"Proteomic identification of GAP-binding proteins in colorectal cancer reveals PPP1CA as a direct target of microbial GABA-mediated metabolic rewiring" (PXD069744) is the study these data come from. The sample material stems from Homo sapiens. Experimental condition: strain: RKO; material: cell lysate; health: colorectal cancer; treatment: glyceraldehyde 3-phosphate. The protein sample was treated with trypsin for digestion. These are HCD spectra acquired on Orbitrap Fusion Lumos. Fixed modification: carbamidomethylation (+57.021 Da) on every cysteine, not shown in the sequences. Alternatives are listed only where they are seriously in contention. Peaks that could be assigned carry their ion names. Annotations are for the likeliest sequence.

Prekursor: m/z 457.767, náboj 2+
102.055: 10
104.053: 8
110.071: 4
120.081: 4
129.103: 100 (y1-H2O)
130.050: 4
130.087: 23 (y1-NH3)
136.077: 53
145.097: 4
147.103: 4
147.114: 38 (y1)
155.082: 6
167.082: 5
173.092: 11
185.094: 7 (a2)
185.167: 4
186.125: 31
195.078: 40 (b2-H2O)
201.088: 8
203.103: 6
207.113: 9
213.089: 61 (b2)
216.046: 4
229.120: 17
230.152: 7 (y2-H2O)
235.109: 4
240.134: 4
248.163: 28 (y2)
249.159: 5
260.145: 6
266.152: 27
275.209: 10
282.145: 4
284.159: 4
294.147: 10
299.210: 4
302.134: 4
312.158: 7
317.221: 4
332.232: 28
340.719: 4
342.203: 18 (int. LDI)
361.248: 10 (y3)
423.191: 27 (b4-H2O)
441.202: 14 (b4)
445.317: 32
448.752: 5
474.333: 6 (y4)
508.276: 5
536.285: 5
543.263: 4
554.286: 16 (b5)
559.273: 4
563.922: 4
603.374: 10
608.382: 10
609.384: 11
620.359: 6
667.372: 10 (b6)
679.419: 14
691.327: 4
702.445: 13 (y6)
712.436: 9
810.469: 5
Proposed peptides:
1) DPLDILTK (firm, 98%)
Calculated monoisotopic mass: 913.5120 Da
Bond coverage: 5 of 7
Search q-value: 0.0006
Species: Homo sapiens
Precursor neutral mass: 913.519 Da
Order taken from the database: D1-P2, L3-D4